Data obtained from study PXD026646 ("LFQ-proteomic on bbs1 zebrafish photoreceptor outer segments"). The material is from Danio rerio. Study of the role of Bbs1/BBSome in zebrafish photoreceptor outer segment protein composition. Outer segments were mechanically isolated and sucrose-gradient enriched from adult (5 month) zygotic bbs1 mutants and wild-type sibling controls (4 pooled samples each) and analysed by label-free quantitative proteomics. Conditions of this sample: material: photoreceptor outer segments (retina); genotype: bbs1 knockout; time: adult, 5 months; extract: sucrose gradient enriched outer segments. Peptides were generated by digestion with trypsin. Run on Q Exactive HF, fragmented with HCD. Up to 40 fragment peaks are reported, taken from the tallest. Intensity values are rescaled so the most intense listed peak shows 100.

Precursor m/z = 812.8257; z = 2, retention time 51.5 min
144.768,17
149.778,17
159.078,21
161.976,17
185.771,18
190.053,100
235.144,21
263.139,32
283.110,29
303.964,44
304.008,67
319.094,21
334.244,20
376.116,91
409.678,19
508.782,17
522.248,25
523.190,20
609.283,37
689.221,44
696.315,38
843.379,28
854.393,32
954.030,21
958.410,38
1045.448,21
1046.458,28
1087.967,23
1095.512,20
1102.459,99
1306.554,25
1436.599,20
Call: [Acetyl]-M[Oxidation]EGFGSDFSSGSSSGK (confidence 99%)
Modifications: acetylation on the N-terminus and oxidation on M1
Theoretical neutral mass: 1623.6359 Da
Mass error: +0.6 ppm
Intensity explained: 51%
Bond coverage: 10 of 15
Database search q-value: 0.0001
Species: Danio rerio
Residues whose order the peaks leave open: G11-K16
Labelled peaks:
y6	522.248
y7	609.283
y8	696.315
y9	843.379
y10	958.410
y11	1045.448
y12	1102.459
y14	1306.554
b1	190.053
b2	319.094
b3	376.116
b4	523.190